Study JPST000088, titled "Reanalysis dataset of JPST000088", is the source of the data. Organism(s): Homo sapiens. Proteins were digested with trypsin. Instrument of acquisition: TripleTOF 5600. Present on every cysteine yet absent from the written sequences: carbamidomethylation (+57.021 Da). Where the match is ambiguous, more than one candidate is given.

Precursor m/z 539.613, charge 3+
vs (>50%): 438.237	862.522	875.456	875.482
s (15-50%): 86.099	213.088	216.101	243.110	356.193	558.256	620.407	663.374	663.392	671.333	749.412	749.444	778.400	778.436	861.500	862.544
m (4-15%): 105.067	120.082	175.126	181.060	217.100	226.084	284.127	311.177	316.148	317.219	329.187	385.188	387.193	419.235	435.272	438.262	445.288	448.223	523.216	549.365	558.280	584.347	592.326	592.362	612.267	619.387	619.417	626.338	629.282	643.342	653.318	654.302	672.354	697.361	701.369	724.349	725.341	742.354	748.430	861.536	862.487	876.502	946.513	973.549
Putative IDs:
#1 NQISDIAPDAFQGLK	99%
PTMs: none; Calculated mass: 1615.8206 Da; Share of listed intensity explained: 46%; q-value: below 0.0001; Protein match: Slit homolog 3 protein (SLIT3, O75094); Residues: 341-355; Protein's organism: Homo sapiens; Precursor neutral mass: 1615.817 Da; Order not fixed by the main ion series: N1-Q2, S4-D5, A10-Q12, G13-K15
Matched peaks:
* 86.10 = Imm-L/I
* 120.08 = Imm-F
* 213.09 = int. PD
* 226.08 = b2-NH3
* 243.11 = b2
* 284.13 = int. APD
* 316.15 = int. ISD
* 317.22 = y3
* 356.19 = b3
* 438.24 = y8 2+
* 558.26 = b5
* 643.34 = a6
* 653.32 = b6-H2O
* 654.30 = b6-NH3
* 663.37 = y6
* 671.33 = b6
* 724.35 = b7-H2O
* 725.34 = b7-NH3
* 778.40 = y7
* 875.46 = y8
* 946.51 = y9